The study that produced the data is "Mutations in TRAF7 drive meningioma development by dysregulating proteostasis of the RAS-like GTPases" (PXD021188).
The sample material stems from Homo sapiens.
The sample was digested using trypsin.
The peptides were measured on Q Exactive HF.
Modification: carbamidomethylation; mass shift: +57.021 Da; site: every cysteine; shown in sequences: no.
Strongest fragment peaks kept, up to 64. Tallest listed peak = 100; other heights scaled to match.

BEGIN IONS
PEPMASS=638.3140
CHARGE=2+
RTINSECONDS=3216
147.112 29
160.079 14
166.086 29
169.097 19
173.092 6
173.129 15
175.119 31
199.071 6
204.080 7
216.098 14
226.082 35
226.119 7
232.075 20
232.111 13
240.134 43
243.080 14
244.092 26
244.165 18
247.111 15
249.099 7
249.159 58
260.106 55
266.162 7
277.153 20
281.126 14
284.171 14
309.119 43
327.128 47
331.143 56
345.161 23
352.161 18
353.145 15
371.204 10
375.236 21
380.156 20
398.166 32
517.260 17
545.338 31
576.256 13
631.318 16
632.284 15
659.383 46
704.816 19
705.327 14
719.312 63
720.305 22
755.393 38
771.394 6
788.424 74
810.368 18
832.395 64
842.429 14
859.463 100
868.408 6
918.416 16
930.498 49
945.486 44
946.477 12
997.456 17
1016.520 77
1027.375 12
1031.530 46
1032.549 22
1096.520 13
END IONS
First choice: VCALLSCTSHK
P(correct): 99%
Formula: C52H90N16O17S2; Monoisotopic mass: 1274.6111 Da; Precursor error: +1.8 ppm; Explained intensity: 28%; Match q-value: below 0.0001; Protein's organism: Homo sapiens; Precursor neutral mass: 1274.613 Da; Order taken from the database: V1-C2, C7-T8
Identified fragments: 147.112: y1 | 232.111: a2 | 260.106: b2 | 266.162: y2-H2O | 284.171: y2 | 331.143: b3 | 345.161: internal CAL | 371.204: y3 | 632.284: y5 | 719.312: y6 | 832.395: y7 | 945.486: y8 | 1016.520: y9